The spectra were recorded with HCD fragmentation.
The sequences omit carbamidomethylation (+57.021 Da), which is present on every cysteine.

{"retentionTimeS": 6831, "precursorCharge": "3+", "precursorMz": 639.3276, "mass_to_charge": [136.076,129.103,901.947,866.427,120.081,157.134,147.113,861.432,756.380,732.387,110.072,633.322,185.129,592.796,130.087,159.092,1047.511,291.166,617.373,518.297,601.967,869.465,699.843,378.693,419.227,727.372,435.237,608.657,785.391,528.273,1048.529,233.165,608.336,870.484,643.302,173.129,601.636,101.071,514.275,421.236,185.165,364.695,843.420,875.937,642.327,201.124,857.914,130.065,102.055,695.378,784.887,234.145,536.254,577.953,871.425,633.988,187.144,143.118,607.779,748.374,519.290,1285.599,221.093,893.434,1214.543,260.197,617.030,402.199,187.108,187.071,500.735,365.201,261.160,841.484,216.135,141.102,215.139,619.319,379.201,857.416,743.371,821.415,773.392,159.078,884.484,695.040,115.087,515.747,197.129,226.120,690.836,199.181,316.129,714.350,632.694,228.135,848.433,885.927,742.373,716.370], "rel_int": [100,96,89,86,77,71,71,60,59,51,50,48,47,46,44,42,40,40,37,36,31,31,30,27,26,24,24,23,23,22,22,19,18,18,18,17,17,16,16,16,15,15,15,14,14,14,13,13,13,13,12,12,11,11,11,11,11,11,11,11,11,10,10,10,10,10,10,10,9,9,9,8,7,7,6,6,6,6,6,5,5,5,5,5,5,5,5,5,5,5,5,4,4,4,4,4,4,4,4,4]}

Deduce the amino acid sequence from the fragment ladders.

The uncharged mass of the precursor at m/z 639.3276 (3+) is 1914.961 Da.

From the C-terminus, the y series, with water plus one proton (19.018) as its origin:
y1 147.113: +128.095 = K
y2 234.145: +87.032 = S
y3 291.166: +57.021 = G
y4 419.227: +128.061 = Q
y5 518.297: +99.070 = V
y6 633.322: +115.025 = D
y7 732.387: +99.065 = V
y8 861.432: +129.045 = E
y9 1047.511: +186.079 = W
Going from the last y ion to the whole peptide (MH+): 868.46 = residues not identified by this step

Take a proton (1.007) as the start and read the b series from the N-terminus:
b2 185.129: +184.122 = a mass that would fit A + L/I
b? 619.319: +434.190 = residues not identified by this step
b? 756.380: +137.061 = H
b? 869.465: +113.085 = L/I

Reading, N- to C-terminus: <184.122><434.190>HLWEVDVQGSK (unresolved stretches are given as masses). L stands for leucine or isoleucine, which have the same mass.

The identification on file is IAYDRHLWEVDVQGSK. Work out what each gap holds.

Gap 184.122 -> IA (184.121)
Gap 434.190 -> YDR (434.191)
The peptide's calculated mass is 1914.959 Da.

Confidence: confident, 99%
Ion assignments:
101.071  Imm-Q
102.055  Imm-E
110.072  Imm-H
129.103  y1-H2O
130.087  y1-NH3
136.076  Imm-Y
147.113  y1
157.134  a2
159.092  Imm-W
185.129  b2
216.135  y2-H2O
228.135  internal-VQ
234.145  y2
291.166  y3
316.129  internal-WE
378.693  b6(2+)
402.199  y4-NH3
419.227  y4
435.237  b7(2+)
515.747  y9-NH3(2+)
518.297  y5
528.273  b8(2+)
577.953  y14(3+)
592.796  b9(2+)
601.636  y15(3+)
601.967  y15(3+) isotope
619.319  b5
633.322  y6
642.327  b10(2+)
690.836  b11-H2O(2+)
699.843  b11(2+)
727.372  y12(2+)
732.387  y7
756.380  b6
784.887  y13(2+)
785.391  y13(2+) isotope
843.420  y8-H2O
857.416  y14-H2O(2+)
857.914  y14-NH3(2+)
861.432  y8
866.427  y14(2+)
869.465  b7
893.434  y15-NH3(2+)
901.947  y15(2+)
1047.511  y9